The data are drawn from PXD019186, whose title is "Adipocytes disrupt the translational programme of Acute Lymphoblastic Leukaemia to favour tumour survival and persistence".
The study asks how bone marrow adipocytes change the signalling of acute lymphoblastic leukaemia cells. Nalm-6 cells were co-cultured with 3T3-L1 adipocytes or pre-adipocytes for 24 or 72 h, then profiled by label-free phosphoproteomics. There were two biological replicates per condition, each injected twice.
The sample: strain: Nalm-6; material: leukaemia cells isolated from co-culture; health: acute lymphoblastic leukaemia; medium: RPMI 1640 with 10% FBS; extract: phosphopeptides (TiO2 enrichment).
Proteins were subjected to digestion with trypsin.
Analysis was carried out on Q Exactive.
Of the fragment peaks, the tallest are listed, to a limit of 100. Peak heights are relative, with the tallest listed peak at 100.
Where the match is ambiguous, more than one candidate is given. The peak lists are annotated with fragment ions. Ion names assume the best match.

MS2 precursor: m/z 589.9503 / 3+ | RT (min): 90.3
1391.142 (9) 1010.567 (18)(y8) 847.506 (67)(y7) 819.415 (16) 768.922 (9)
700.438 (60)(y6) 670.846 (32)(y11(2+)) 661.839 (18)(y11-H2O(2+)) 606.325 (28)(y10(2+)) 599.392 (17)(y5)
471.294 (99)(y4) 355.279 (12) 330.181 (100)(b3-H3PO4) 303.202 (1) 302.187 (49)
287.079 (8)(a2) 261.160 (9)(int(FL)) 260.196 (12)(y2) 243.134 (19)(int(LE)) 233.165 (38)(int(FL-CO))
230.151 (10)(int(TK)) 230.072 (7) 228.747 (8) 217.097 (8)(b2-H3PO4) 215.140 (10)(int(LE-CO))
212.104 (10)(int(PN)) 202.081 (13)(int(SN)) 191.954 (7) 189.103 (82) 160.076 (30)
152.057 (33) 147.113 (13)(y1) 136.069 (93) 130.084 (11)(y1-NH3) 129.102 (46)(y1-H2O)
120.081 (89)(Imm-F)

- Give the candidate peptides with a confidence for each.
  S[Phospho]FLESNYFTKPNLK - high

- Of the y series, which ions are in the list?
  y1, y2, y4, y5, y6, y7, y8, y10 and y11.

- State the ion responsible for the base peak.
  m/z 330.181 corresponds to b3-H3PO4, i.e. the first 3 residues (SFL), charge 1+ after loss of phosphoric acid.